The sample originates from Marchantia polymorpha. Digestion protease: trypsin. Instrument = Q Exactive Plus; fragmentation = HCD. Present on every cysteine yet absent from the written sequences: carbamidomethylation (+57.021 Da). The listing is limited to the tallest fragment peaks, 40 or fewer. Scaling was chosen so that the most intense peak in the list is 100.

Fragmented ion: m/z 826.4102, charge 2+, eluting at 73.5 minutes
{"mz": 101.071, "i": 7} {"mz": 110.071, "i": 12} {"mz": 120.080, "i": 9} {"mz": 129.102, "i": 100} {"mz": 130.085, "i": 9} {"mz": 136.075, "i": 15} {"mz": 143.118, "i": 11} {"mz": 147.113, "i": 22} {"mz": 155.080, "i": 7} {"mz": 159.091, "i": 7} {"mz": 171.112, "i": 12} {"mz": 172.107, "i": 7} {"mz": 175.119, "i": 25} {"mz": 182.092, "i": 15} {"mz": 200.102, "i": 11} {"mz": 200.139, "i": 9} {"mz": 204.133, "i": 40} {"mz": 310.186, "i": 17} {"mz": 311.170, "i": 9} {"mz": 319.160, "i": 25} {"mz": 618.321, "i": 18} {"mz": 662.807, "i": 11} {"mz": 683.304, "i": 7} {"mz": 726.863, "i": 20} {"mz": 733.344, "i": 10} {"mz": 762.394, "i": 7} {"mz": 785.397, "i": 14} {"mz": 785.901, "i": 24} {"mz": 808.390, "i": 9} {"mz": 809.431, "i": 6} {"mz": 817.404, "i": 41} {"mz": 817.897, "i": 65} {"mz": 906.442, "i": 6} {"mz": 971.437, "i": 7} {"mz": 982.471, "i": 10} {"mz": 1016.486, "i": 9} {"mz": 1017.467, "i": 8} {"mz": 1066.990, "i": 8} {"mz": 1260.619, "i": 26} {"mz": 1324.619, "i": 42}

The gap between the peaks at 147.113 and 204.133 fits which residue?
Difference 57.020, in line with glycine (G) (residue mass 57.021).

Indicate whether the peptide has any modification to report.
Yes. Modification entry: oxidation on M6.

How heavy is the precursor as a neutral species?
Result 1650.806 Da; calc: (m/z − 1.00728) × 2.

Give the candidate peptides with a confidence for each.
1) QAKPFM[Oxidation]TVDWIDGK | 99%

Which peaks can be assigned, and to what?
147.113 = y1 | 204.133 = y2 | 319.160 = y3 | 618.321 = y5 | 733.344 = y6 | 1324.619 = y11 | 662.807 = y11 2+ | 726.863 = y12 2+ | 200.102 = b2 | 129.102 = y1-H2O | 130.085 = y1-NH3 | 1260.619 = y11-CH4SO | 182.092 = b2-H2O | 310.186 = b3-H2O | 311.170 = b3-NH3 | 1016.486 = b9-H2O | 1017.467 = b9-NH3 | 101.071 = a1 | 172.107 = a2 | 817.404 = prec-H2O 2+ | 817.897 = prec-NH3 2+ | 200.139 = internal AK | 120.080 = imm(F) | 159.091 = imm(W)

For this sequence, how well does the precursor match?
Theoretical m/z = 826.4111, thus error = -1.0 ppm.

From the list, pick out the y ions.
y1, y2, y3, y5, y6, y11 and y12.

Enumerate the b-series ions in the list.
b2.

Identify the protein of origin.
Pectinesterase (AXG93_2931s1060, A0A176VVN6), residues 354 to 367.